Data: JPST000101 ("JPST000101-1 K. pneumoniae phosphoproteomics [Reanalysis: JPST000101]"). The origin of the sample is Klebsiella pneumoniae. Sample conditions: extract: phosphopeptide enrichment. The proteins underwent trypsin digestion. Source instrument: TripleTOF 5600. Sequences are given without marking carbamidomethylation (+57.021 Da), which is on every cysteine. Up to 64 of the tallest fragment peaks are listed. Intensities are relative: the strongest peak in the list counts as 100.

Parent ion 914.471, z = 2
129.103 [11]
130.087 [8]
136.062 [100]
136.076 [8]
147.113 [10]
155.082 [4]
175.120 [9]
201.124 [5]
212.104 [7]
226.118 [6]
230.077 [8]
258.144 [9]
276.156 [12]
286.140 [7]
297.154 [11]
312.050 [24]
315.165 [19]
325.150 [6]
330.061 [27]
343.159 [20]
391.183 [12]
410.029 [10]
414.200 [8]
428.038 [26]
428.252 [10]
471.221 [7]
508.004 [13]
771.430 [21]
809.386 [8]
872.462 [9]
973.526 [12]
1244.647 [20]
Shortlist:
#1 IGDGLQDGVTTGPLIDEK (confident, 99%)
Modifications: none; Calculated monoisotopic mass: 1826.9262 Da; Share of listed intensity explained: 41%; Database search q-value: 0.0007; Order taken from the database: I1-D3, L5-Q6, D7-V9, G12-I15
Annotated peaks:
147.113  y1
276.156  y2
391.183  y3
771.430  y7
872.462  y8
973.526  y9
1244.647  y12
286.140  b3
343.159  b4
129.103  y1-H2O
130.087  y1-NH3
325.150  b4-H2O
258.144  a3
315.165  a4
230.077  internal-GDG
414.200  internal-DGLQ